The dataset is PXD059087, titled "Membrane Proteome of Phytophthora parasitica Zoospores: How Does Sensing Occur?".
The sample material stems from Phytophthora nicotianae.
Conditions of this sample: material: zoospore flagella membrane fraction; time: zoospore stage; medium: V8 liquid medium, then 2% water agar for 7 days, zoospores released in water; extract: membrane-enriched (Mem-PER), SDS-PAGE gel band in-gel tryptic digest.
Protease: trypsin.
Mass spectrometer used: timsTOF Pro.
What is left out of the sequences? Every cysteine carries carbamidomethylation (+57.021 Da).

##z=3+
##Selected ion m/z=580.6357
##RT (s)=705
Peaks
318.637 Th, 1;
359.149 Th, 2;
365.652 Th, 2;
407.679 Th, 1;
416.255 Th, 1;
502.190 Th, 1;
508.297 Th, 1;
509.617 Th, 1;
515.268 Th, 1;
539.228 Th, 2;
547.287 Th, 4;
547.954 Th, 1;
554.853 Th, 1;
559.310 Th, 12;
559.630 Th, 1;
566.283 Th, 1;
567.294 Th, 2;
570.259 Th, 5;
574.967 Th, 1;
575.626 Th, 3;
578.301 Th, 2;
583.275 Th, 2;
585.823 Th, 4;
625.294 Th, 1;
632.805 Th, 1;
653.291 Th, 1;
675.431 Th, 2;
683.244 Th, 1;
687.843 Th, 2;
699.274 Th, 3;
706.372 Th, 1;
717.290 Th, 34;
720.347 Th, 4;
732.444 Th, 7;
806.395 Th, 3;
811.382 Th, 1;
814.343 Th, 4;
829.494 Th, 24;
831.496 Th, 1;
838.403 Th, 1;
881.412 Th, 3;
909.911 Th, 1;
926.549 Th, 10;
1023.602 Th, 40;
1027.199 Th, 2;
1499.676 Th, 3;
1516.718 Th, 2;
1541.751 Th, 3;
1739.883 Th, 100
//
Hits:
- TPNQEM(+15.99)PPPGGFKPVK - 0.90
Modified residues: oxidation on M6
Elemental formula: C78H122N20O23S
Monoisotopic mass: 1738.8712 Da
Backbone bonds with an ion: 5 of 15
Order not shown by the fragments: T1-E5, G10-K16
Peak identities: 732.444 (y7), 829.494 (y8), 926.549 (y9), 1023.602 (y10), 585.823 (y11(2+)), 570.259 (b5), 717.290 (b6), 814.343 (b7), 653.291 (b6-CH4SO), 699.274 (b6-H2O), 1739.883 (precursor)